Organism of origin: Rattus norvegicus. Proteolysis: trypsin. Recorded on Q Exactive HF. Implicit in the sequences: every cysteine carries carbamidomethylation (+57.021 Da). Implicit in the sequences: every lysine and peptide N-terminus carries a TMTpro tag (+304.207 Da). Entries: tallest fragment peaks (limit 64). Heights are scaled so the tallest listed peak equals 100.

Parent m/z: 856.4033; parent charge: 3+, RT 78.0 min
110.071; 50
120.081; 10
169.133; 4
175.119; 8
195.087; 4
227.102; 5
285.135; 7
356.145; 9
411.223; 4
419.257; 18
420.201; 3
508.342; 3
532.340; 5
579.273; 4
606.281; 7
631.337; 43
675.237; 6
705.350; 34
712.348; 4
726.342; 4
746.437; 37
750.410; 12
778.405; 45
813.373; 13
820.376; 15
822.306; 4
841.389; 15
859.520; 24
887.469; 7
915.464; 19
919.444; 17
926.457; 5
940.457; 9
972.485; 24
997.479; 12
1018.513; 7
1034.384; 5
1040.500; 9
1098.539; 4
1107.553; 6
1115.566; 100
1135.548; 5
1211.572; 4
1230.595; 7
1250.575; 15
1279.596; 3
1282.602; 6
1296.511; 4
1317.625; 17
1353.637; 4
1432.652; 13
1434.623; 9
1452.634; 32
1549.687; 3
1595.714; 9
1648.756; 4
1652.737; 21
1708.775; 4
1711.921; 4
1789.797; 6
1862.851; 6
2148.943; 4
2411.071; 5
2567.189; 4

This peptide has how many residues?
19 residues.

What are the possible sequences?
1. NPDFHGYDSDPVVDVWNMR 99%

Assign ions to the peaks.
ion	m/z
y9	1115.566
immonium H	110.071
b4	778.405
b3	631.337
y5	705.350
b10	1452.634
b6	972.485
y14	1652.737
b5	915.464
b1	419.257
y11	1317.625
y7	919.444
b8	1250.575
y6	820.376
y12	1432.652
a4	750.410
immonium F	120.081
b10-18	1434.623
y13	1595.714
y1	175.119
y4	606.281
y10	1230.595
y8	1018.513
int FH	285.135
a5	887.469
y15	1789.797
a7	1107.553
b14	1862.851
b7	1135.548
y18	2148.943
b12	1648.756
p	2567.189
int DPVV	411.223
y9-17	1098.539
int HG	195.087
y3	420.201
b11	1549.687
Likely interfering peptide: INVDIPEEANQNLSFSSTER (3+, m/z 856.44): b2 532.340, y5 579.273, y6 726.342, b4 746.437, y7 813.373, b5 859.520, y8 926.457, y9 1040.500, y11 1282.602, y12 1353.637, y15 1708.775